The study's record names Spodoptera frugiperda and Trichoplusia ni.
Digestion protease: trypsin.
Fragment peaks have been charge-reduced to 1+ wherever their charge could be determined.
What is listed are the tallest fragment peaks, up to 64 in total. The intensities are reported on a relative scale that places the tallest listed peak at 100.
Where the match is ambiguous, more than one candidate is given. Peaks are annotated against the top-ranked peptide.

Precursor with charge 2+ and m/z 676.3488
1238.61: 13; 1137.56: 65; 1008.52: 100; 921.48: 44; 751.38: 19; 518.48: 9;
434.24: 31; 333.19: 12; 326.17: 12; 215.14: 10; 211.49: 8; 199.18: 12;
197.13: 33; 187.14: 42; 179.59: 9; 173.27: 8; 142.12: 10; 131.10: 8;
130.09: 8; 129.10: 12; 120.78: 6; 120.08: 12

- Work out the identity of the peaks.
  333.19 y2
434.24 y3
751.38 y6
921.48 y8
1008.52 y9
1137.56 y10
1238.61 y11
215.14 b2
129.10 y1-H2O
130.09 y1-NH3
197.13 b2-H2O
326.17 b3-H2O
187.14 a2

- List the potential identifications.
  LTESGLSMVTWK, almost certain, 99%

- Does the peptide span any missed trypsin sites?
  None.

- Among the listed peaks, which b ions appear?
  b2.

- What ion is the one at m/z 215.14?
  m/z 215.14 = b2; the first 2 residues (LT), charge 1+.